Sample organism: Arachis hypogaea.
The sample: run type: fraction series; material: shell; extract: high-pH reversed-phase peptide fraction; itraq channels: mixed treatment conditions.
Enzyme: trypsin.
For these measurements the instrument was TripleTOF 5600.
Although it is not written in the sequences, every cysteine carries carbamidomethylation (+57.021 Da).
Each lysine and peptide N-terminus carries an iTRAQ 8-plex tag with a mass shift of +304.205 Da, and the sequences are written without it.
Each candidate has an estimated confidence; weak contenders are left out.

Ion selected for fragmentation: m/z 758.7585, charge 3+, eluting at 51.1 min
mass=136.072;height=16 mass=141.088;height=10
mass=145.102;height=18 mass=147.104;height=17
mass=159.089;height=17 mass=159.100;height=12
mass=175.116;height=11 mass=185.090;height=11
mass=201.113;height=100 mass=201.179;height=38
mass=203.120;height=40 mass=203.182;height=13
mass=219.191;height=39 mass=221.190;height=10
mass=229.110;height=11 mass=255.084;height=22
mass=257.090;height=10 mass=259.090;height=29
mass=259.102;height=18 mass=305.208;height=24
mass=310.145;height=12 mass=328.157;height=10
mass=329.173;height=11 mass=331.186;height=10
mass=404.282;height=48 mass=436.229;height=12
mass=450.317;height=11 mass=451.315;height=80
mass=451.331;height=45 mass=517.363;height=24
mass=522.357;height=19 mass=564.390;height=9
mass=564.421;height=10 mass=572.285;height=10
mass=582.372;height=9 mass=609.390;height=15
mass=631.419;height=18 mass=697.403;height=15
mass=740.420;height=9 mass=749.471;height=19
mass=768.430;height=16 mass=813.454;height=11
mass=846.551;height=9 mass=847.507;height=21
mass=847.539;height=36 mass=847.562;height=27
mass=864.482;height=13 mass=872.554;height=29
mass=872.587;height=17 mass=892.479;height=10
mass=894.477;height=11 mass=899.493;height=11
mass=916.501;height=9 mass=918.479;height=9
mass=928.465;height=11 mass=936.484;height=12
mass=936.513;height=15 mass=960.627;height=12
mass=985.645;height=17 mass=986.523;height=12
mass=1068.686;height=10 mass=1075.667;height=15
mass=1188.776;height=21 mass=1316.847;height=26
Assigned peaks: 404.282 [b1], 451.315 [y1], 517.363 [b2], 522.357 [y2], 609.390 [y3], 631.419 [b3], 813.454 [y5], 864.482 [y6-64], 872.554 [b5], 928.465 [y6], 985.645 [b6], 1068.686 [b7-18]
Putative peptide: VLNQLLTEMDGM(+15.99)SAK [probable, 90%]; VLNQLLTEM(+15.99)DGMSAK [outside chance, 10%]
Too few site-determining ions to place the modification firmly.
PTMs: oxidation on M12 | Theoretical neutral mass: 2273.2221 Da | Precursor mass error: +13.9 ppm | Explained intensity: 24% | Cleavages seen: 10 of 14 | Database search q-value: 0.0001